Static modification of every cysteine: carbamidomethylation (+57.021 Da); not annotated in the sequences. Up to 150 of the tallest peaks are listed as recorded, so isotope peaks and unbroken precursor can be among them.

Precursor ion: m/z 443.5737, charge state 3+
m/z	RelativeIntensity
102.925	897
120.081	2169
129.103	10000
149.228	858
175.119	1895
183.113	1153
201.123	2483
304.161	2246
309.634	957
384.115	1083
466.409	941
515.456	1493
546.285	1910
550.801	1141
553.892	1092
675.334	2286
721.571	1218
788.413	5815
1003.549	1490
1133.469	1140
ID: IDPSKLELEER
Estimated confidence: 99%
Mods: none; Calculated mass: 1327.6983 Da; Cleavages seen: 7 of 10; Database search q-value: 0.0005; Measured neutral mass: 1327.699 Da
Annotated peaks:
175.119 y1+
304.161 y2+
546.285 y4+
675.334 y5+
788.413 y6+
1003.549 y8+
550.801 y9++
201.123 a2+

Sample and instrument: Sample details: organism: Bacillus sp. Protease used: trypsin.